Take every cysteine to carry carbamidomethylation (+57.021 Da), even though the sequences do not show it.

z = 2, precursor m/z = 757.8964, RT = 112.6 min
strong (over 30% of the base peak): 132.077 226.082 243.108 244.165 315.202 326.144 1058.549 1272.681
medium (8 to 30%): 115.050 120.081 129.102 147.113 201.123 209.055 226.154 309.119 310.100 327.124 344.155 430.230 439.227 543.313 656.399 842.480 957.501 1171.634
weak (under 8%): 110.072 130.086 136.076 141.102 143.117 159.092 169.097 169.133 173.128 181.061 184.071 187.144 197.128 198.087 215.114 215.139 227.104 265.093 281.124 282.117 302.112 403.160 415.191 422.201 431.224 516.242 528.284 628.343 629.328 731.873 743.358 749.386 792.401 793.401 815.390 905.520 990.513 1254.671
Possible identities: {"NQTLTDWLLDAPK": "very high, 99%"}
Chemical formula: C68H107N17O22
Monoisotopic mass: 1513.7777 Da
Precursor error: +0.4 ppm
Cleavages seen: 11 of 12
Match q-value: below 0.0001
Species: Mus musculus
Order not fixed by the main ion series: N1-Q2
Annotation:
mz,ion
147.113,y1 +K
244.165,y2 +P
315.202,y3 +A
430.230,y4 +D
543.313,y5 +L
656.399,y6 +L
842.480,y7 +W
957.501,y8 +D
1058.549,y9 +T
1171.634,y10 +L
1272.681,y11 +T
243.108,b2 +NQ
344.155,b3 +T
129.102,y1-H2O
130.086,y1-NH3
226.154,y2-H2O
1254.671,y11-H2O
226.082,b2-NH3
326.144,b3-H2O
439.227,b4-H2O
215.114,a2
749.386,precursor-NH3²⁺
141.102,int. AP-CO
169.097,int. AP
187.144,int. TL-CO
197.128,int. TL-H2O
215.139,int. TL
302.112,int. DW
403.160,int. TDW
516.242,int. LTDW
528.284,int. DWLL
159.092,Imm-W

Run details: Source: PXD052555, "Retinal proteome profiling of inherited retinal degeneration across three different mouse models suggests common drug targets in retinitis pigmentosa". The sample was sourced from Mus musculus. Frozen retinas ground in liquid nitrogen, lysed in SDC buffer, reduced with TCEP, alkylated with chloroacetamide, digested with Lys-C and trypsin, desalted on C18; label-free DDA LC-MS/MS on Q Exactive, MaxQuant/MaxLFQ quantification. Sample conditions: material: retina; genotype: wild type; health: healthy; time: postnatal day 38; setting: dark rearing to postnatal day 28, then cyclic light rearing for 9 days; sex: female. Digestion protease: trypsin. Acquired on Q Exactive with HCD.